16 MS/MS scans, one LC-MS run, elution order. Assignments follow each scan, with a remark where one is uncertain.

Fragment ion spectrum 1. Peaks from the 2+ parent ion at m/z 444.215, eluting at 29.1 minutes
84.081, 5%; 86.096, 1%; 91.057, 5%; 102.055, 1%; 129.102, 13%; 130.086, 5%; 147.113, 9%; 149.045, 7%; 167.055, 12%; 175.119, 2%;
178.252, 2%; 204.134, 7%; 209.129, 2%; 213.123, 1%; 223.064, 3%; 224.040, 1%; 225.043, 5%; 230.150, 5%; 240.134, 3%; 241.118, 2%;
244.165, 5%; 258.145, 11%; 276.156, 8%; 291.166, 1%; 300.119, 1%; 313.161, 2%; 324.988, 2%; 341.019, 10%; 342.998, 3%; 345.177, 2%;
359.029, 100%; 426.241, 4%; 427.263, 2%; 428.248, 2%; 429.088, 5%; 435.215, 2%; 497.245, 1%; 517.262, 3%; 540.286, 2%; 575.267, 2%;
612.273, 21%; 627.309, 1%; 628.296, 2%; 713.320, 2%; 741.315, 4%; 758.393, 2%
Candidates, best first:
1. [Acetyl]-RNPSDEK | 75%
Matched peaks: imm(K-NH3) = 84.081; imm(E) = 102.055; y1-H2O = 129.102; y1-NH3 = 130.086; y1 = 147.113; y2-H2O = 258.145; y2 = 276.156; int. PSD = 300.119; b2 = 313.161; b4 = 497.245; y5 = 575.267; b5 = 612.273; a6 = 713.320; b6 = 741.315

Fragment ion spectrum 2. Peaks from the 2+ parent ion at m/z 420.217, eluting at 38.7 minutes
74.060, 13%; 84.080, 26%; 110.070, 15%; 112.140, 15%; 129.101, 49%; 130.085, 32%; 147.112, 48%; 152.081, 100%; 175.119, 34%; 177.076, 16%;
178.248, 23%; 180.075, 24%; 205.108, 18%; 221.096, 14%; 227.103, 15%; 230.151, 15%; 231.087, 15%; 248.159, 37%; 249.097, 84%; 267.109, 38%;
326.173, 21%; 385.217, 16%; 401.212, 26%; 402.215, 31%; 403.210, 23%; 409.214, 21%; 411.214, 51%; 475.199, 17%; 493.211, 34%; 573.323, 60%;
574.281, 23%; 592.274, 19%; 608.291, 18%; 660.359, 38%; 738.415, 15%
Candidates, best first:
1. [Acetyl]-HSPEVTK | 90%
Modifications: acetylation on the N-terminus | Monoisotopic mass: 838.4185 Da
Matched peaks: imm(T) = 74.060; imm(K-NH3) = 84.080; imm(H) = 110.070; y1-H2O = 129.101; y1-NH3 = 130.085; y1 = 147.112; a1 = 152.081; b1 = 180.075; int. PE = 227.103; y2-H2O = 230.151; y2 = 248.159; b2-H2O = 249.097; b2 = 267.109; int. PEV = 326.173; parent-H2O 2+ = 411.214; b4-H2O = 475.199; b4 = 493.211; y5 = 573.323; b5 = 592.274; y6 = 660.359

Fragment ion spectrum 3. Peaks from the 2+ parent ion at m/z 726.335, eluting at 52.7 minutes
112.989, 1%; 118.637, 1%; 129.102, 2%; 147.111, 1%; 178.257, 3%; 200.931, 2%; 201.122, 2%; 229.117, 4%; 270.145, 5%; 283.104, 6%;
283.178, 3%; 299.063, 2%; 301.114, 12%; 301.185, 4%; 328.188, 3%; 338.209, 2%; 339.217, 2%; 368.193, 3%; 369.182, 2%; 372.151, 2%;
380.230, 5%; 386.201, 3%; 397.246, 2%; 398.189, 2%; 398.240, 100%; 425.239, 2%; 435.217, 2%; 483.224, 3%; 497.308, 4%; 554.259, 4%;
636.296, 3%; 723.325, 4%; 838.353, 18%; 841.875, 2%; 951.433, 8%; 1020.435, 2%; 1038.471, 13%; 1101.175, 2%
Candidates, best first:
1. EGNISIN[Deamidated]SGSGNSSK | 99%
Modifications: deamidation on N7 | Monoisotopic mass: 1450.6536 Da
Matched peaks: y1-H2O = 129.102; y1 = 147.111; b3-H2O = 283.104; b3 = 301.114; y4 = 435.217; b5-H2O = 483.224; y7 = 636.296; y8 = 723.325; y9 = 838.353; y10 = 951.433; y11 = 1038.471

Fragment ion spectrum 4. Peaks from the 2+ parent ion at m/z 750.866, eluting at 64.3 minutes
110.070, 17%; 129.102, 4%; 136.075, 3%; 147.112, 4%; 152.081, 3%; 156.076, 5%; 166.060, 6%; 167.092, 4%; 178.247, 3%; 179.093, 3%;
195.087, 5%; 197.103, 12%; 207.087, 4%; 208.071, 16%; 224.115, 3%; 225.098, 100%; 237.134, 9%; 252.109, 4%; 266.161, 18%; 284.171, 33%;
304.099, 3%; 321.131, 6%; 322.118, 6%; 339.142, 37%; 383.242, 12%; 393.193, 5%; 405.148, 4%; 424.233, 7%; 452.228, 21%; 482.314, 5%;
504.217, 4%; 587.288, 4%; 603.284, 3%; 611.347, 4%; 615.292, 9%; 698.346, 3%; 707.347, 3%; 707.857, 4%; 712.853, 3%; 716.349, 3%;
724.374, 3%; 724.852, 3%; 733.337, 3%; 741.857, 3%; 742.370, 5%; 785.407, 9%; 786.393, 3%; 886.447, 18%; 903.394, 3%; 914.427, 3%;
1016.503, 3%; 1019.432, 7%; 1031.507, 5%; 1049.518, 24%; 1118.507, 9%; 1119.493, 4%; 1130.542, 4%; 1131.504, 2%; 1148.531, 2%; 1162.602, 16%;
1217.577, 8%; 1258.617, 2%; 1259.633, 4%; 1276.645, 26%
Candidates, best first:
1. SHNLYTC[+71.0371]EVVHK | 90%
Matched peaks: imm(H) = 110.070; y1-H2O = 129.102; imm(Y) = 136.075; y1 = 147.112; a2 = 197.103; b2-H2O = 207.087; int. HN-CO = 224.115; b2 = 225.098; int. VH = 237.134; int. HN = 252.109; y2-H2O = 266.161; y2 = 284.171; int. C[+71.0371]E = 304.099; b3-H2O = 321.131; b3-NH3 = 322.118; b3 = 339.142; y3 = 383.242; int. TC[+71.0371]E = 405.148; a4 = 424.233; b4 = 452.228; y4 = 482.314; int. TC[+71.0371]EV = 504.217; y5 = 611.347; b5 = 615.292; y11-H2O 2+ = 698.346; y11 2+ = 707.347; b6 = 716.349; parent-H2O 2+ = 741.857; parent-NH3 2+ = 742.370; y6 = 785.407; y7 = 886.447; b8 = 1019.432; y8-H2O = 1031.507; y8 = 1049.518; b9 = 1118.507; y9 = 1162.602; b10 = 1217.577; y10-H2O = 1258.617; y10-NH3 = 1259.633; y10 = 1276.645

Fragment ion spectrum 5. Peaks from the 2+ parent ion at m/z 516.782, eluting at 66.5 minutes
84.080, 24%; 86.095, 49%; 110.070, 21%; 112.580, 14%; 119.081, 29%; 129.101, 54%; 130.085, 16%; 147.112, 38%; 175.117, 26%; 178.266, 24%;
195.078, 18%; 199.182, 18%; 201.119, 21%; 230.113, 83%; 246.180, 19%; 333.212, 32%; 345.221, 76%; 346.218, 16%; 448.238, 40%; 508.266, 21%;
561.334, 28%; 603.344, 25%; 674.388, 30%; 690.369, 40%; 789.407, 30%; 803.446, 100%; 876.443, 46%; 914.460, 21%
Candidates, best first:
1. TQLELN[Deamidated]SVK | 99%
Modifications: deamidation on N6 | Monoisotopic mass: 1031.5499 Da
Matched peaks: imm(K-NH3) = 84.080; imm(L/I) = 86.095; y1-H2O = 129.101; y1-NH3 = 130.085; y1 = 147.112; b2 = 230.113; y2 = 246.180; y3 = 333.212; y4 = 448.238; parent-NH3 2+ = 508.266; y6 = 690.369; y7 = 803.446

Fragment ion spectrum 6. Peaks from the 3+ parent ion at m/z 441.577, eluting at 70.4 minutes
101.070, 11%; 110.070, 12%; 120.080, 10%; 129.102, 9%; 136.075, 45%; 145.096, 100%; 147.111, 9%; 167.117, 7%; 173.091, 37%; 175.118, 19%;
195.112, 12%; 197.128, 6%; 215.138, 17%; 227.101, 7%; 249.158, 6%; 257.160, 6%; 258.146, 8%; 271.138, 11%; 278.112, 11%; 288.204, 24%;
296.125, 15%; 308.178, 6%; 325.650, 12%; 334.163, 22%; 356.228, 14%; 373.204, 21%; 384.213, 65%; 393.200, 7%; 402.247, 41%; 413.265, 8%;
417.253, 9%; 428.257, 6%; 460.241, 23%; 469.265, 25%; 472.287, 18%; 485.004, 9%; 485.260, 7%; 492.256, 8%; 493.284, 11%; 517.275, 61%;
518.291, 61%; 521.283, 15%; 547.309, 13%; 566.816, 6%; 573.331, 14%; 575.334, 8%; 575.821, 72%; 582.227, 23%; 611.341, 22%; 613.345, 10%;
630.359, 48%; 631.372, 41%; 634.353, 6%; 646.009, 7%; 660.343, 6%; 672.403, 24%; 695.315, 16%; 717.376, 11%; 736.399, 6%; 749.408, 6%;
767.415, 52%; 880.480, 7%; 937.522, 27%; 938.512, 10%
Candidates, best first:
1. TAGGVGLHIN[Deamidated]NIR | 95%
Modifications: deamidation on N10 | Monoisotopic mass: 1321.7102 Da
Matched peaks: imm(H) = 110.070; a2 = 145.096; b2 = 173.091; y1 = 175.118; int. GGVG = 271.138; y2 = 288.204; y6 2+ = 384.213; y3 = 402.247; y8 2+ = 469.265; y4 = 517.275; y10 2+ = 547.309; y11 2+ = 575.821; y12 2+ = 611.341; y5 = 630.359; y6 = 767.415; y8 = 937.522

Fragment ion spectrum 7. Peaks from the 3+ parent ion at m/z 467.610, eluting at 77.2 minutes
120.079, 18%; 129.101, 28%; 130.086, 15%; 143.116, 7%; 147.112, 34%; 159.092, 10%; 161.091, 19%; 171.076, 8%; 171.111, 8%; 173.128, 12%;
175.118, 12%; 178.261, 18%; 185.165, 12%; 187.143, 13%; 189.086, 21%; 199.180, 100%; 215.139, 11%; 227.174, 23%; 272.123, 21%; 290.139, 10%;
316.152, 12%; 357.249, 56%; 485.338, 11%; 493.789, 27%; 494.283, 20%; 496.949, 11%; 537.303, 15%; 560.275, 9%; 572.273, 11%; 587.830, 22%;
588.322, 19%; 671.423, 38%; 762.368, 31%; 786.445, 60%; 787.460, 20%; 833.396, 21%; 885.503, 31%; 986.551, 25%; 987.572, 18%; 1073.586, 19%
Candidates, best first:
1. IITSTVDWKPIK | 99%
Modifications: none | Monoisotopic mass: 1399.8075 Da
Matched peaks: y1-H2O = 129.101; y1-NH3 = 130.086; y1 = 147.112; imm(W) = 159.092; int. TS-CO = 161.091; int. TS-H2O = 171.076; int. IT-CO = 187.143; int. TS = 189.086; a2 = 199.180; int. IT = 215.139; b2 = 227.174; y3 = 357.249; y4 = 485.338; y8 2+ = 493.789; y9 2+ = 537.303; y10 2+ = 587.830; y5 = 671.423; y6 = 786.445; y7 = 885.503; y8 = 986.551; y9 = 1073.586

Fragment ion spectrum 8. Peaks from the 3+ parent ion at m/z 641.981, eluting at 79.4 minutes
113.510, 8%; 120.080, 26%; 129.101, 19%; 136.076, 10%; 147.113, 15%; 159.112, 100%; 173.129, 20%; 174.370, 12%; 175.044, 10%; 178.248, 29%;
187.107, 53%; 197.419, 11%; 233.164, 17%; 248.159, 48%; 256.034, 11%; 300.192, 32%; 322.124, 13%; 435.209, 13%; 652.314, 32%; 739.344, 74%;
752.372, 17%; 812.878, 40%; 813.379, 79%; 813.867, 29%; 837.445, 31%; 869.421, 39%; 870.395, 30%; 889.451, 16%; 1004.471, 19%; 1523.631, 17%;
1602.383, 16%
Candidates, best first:
1. SVLFC[+71.0371]GEIDHFKNDTK | 90%
Matched peaks: imm(F) = 120.080; y1-H2O = 129.101; y1 = 147.113; a2 = 159.112; b2 = 187.107; y2 = 248.159; b3 = 300.192; int. FC[+71.0371] = 322.124; int. LFC[+71.0371] = 435.209; y11 2+ = 652.314; y12 2+ = 739.344; y13 2+ = 812.878; y14 2+ = 869.421; y7 = 889.451; y8 = 1004.471

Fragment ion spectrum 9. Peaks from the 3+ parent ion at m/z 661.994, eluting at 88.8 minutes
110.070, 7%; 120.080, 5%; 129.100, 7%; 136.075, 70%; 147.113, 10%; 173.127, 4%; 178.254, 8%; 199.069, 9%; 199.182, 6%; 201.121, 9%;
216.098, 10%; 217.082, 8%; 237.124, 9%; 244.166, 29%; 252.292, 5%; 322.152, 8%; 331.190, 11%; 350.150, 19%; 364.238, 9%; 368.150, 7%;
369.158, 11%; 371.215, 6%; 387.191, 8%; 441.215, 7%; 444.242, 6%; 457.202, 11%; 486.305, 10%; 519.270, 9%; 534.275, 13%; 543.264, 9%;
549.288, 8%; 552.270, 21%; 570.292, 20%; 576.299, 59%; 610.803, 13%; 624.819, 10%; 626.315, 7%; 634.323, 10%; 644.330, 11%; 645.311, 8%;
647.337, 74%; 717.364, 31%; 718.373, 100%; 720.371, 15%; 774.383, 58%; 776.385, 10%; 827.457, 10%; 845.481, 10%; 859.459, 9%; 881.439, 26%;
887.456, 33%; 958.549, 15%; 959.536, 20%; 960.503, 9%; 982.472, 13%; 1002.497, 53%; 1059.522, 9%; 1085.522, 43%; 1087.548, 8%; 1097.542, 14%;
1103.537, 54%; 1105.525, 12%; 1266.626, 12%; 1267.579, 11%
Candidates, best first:
1. [Acetyl]-REEIFGLDTYAAGSTSPK | 50%
Matched peaks: imm(F) = 120.080; imm(Y) = 136.075; y1 = 147.113; int. DT-H2O = 199.069; int. AGS = 216.098; int. DT = 217.082; y2 = 244.166; y9 2+ = 441.215; b7 2+ = 444.242; b3 = 457.202; y5 = 519.270; b9-H2O 2+ = 543.264; b9 2+ = 552.270; b4 = 570.292; y6 = 576.299; y13 2+ = 634.323; y7 = 647.337; b5 = 717.364; y8 = 718.373; b6 = 774.383; y9 = 881.439; b7 = 887.456; y10 = 982.472; b8 = 1002.497; b9-H2O = 1085.522; b9 = 1103.537

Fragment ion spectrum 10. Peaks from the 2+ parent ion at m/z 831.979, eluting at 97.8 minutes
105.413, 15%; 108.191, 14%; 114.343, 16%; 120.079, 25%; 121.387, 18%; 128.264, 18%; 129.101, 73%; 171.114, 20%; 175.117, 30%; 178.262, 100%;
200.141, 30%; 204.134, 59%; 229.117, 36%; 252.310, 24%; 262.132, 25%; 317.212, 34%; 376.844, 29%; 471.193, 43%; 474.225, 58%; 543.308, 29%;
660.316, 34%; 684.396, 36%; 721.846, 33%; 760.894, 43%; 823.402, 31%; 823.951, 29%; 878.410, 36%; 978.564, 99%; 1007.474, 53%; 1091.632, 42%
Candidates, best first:
1. KAEELIFTSVNLLGK picked at isotope +1 | 90%
Modifications: none | Monoisotopic mass: 1660.9400 Da
Matched peaks: imm(F) = 120.079; y1-H2O = 129.101; b2 = 200.141; y2 = 204.134; y3 = 317.212; b6 = 684.396; y9 = 978.564; y10 = 1091.632

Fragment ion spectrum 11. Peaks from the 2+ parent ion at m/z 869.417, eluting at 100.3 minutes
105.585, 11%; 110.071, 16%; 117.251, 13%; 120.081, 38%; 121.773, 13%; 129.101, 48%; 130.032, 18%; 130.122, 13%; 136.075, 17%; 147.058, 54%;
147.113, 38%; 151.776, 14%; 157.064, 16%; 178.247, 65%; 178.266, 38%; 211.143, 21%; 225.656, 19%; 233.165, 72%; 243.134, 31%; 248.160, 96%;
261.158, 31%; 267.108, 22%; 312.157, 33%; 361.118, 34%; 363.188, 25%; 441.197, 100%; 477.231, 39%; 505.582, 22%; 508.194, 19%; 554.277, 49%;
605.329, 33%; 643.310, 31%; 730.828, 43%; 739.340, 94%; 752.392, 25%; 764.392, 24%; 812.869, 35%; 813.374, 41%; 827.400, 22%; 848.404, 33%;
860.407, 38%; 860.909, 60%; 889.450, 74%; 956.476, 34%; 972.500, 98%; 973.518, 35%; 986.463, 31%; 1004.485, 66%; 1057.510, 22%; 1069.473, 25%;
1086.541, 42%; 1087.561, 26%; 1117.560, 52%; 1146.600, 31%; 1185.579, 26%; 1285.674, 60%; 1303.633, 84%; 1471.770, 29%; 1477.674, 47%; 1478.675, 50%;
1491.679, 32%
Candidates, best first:
1. LFC[+71.0371]GEIDHFKNDTK | 90%
Matched peaks: imm(H) = 110.071; imm(F) = 120.081; y1-H2O = 129.101; y1 = 147.113; a2 = 233.165; int. EI = 243.134; y2 = 248.160; b2 = 261.158; int. C[+71.0371]GE = 361.118; y3 = 363.188; y4 = 477.231; y5 = 605.329; y11-H2O 2+ = 643.310; y12-NH3 2+ = 730.828; y12 2+ = 739.340; y6 = 752.392; y13 2+ = 812.869; y13 2+ isotope = 813.374; parent-H2O 2+ = 860.407; parent-NH3 2+ = 860.909; y7 = 889.450; y8-H2O = 986.463; y8 = 1004.485; y9 = 1117.560; y11 = 1303.633; y12 = 1477.674; y12 isotope = 1478.675

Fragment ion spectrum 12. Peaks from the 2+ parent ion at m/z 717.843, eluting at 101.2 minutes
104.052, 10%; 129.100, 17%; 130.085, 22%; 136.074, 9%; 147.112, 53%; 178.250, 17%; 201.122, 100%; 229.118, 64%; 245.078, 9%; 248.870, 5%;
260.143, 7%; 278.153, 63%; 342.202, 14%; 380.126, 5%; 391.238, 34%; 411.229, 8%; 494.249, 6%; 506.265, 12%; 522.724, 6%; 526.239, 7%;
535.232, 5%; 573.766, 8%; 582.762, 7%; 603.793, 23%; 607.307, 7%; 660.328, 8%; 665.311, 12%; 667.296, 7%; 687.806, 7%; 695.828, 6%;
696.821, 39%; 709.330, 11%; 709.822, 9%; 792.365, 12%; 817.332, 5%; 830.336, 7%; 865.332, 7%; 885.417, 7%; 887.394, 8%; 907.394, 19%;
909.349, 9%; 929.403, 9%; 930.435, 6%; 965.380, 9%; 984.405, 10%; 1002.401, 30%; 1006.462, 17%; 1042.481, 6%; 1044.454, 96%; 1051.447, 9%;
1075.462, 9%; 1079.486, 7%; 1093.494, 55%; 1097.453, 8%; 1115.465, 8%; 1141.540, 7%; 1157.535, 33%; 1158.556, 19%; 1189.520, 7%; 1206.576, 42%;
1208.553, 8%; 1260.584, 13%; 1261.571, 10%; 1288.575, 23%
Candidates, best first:
1. DILSVDYTDIMK and a sodium ion in place of a proton (+21.982 Da), position not fixed by the fragments | 90%
Matched peaks: imm(M) = 104.052; y1-NH3 = 130.085; imm(Y) = 136.074; y1 = 147.112; a2 = 201.122; b2 = 229.118; y2-H2O = 260.143; y2 = 278.153; b3 = 342.202; y3 = 391.238; b4-H2O = 411.229; y4 = 506.265; y10 2+ = 603.793; y5 = 607.307; y11 2+ = 660.328; b6 = 665.311; parent-NH3 2+ = 709.330; y7 = 907.394; y8 = 1006.462; b9 = 1044.454; y9-H2O = 1075.462; y9 = 1093.494; b10 = 1157.535; y10-NH3 = 1189.520; y10 = 1206.576; a11 = 1260.584; b11 = 1288.575

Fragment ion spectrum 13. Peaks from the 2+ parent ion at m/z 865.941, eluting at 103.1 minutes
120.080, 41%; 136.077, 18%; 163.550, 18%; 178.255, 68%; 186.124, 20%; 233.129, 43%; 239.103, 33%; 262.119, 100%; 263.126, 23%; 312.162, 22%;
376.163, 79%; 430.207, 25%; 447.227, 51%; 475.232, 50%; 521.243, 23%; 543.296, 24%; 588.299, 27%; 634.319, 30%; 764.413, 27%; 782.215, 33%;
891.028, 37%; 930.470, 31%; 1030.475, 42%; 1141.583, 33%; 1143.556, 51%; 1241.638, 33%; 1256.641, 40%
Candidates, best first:
1. FNNVLLTADKFASAGY | 90%
Modifications: none | Monoisotopic mass: 1729.8675 Da
Matched peaks: imm(F) = 120.080; imm(Y) = 136.077; y2 = 239.103; b2 = 262.119; b3 = 376.163; b4 = 475.232; y10 = 1030.475; y11 = 1143.556; y12 = 1256.641

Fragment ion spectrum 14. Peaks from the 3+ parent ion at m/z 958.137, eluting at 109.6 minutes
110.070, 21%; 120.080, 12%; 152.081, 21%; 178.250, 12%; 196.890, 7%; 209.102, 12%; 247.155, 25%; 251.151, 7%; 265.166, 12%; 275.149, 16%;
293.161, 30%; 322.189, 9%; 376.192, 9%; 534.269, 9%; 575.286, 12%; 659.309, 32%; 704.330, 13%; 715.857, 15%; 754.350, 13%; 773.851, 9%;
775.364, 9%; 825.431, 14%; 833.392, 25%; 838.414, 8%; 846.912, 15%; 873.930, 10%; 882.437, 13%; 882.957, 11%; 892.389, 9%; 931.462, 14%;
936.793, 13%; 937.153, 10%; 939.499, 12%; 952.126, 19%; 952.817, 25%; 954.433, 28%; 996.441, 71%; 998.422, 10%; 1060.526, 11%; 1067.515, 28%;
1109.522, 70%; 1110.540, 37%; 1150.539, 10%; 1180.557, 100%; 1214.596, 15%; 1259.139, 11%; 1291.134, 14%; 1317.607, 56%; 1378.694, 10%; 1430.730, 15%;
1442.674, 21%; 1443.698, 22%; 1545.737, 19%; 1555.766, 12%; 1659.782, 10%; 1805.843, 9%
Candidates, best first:
1. [Acetyl]-HLNM[Oxidation]TVAELFLDIHAIYEEQQGSR | 40%
Matched peaks: imm(H) = 110.070; imm(F) = 120.080; a1 = 152.081; int. HA = 209.102; int. IH = 251.151; a2 = 265.166; b2-H2O = 275.149; b2 = 293.161; int. IHA = 322.189; b9 2+ = 534.269; y5 = 575.286; y11 2+ = 659.309; y6 = 704.330; y12 2+ = 715.857; b6 = 754.350; b14-NH3 2+ = 838.414; b14 2+ = 846.912; b15-NH3 2+ = 873.930; b15 2+ = 882.437; parent-H2O 3+ = 952.126; b8 = 954.433; y8 = 996.441; b9 = 1067.515; y9 = 1109.522; y10 = 1180.557; b10 = 1214.596; y11 = 1317.607; b12-CH4SO = 1378.694; y12 = 1430.730; b12 = 1442.674; y13 = 1545.737; b13 = 1555.766

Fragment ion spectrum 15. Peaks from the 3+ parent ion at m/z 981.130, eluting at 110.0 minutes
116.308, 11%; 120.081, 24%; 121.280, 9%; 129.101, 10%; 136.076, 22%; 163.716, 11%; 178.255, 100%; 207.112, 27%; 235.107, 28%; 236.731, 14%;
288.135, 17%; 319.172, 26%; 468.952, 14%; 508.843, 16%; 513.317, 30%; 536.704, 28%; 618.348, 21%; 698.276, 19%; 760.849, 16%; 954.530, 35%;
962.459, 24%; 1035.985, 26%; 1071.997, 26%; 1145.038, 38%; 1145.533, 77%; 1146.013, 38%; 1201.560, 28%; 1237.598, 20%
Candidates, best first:
1. YAFSALFANDNLFAQGNIDNDLSVSGR with a sodium ion in place of a proton (+21.982 Da) (unlocalised) | 40%
Matched peaks: imm(F) = 120.081; imm(Y) = 136.076; a2 = 207.112; b2 = 235.107; y3 = 319.172; y6 = 618.348; y9 = 962.459; y19 2+ = 1035.985; y21 2+ = 1145.038; y21 2+ isotope = 1145.533; y22 2+ = 1201.560

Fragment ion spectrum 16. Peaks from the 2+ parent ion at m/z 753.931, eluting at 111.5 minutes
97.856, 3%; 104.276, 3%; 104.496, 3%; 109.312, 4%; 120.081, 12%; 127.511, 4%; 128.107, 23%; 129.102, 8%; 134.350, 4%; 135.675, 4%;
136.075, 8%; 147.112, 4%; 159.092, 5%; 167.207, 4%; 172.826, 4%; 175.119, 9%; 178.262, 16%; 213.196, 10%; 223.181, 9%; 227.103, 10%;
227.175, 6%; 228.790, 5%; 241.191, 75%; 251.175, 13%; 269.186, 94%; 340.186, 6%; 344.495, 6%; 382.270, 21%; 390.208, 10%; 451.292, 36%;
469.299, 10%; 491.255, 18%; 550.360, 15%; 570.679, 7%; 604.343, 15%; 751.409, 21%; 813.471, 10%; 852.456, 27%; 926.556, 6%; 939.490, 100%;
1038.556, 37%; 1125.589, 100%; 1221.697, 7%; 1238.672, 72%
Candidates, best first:
1. [Acetyl]-ILLSVSTFITSQR | 85%
Modifications: acetylation on the N-terminus | Monoisotopic mass: 1505.8453 Da
Matched peaks: imm(F) = 120.081; a1 = 128.107; y1 = 175.119; int. LL = 227.175; a2 = 241.191; b2-H2O = 251.175; b2 = 269.186; b3 = 382.270; y3 = 390.208; b4-H2O = 451.292; b4 = 469.299; y4 = 491.255; b5-H2O = 550.360; y5 = 604.343; y6 = 751.409; y7 = 852.456; y8 = 939.490; y9 = 1038.556; y10 = 1125.589; y11 = 1238.672

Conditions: The proteins were cleaved with trypsin. The experiment used HCD for fragmentation.